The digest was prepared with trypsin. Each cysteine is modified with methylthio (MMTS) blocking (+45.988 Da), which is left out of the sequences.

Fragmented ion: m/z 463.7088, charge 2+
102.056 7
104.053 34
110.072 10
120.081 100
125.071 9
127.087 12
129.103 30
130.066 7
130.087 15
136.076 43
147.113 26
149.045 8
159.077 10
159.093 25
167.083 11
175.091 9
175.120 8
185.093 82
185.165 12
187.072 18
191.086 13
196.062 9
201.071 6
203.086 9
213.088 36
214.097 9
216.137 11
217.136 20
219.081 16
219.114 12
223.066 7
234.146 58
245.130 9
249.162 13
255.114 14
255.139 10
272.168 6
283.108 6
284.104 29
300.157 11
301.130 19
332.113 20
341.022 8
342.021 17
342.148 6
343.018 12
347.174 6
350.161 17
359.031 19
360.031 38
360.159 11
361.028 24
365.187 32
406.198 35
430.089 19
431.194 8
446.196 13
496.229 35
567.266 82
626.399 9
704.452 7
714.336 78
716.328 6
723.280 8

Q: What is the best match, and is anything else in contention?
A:
1. DPFAMMSK - almost certain

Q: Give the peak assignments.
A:
mz,ion
104.053,imm(M)
120.081,imm(F)
129.103,y1-H2O
130.087,y1-NH3
147.113,y1
175.091,int(AM-CO)
185.093,a2
191.086,int(MS-CO)
201.071,int(MS-H2O)
203.086,int(AM)
213.088,b2
216.137,y2-H2O
217.136,int(PF-CO)
219.081,int(MS)
219.114,int(FA)
234.146,y2
245.130,int(PF)
342.148,b3-H2O
347.174,y3-H2O
360.159,b3
365.187,y3
406.198,y7 2+
431.194,b4
496.229,y4
567.266,y5
714.336,y6

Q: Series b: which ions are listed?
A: b2, b3 and b4.

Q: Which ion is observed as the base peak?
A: mz=120.081; ion=imm(F); description=the immonium ion of phenylalanine

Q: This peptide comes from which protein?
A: Protein translocation protein SEC63 (SEC63, P14906), residues 486 to 493.

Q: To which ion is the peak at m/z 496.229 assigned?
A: m/z 496.229 represents y4, namely the last 4 residues (MMSK), charge 1+.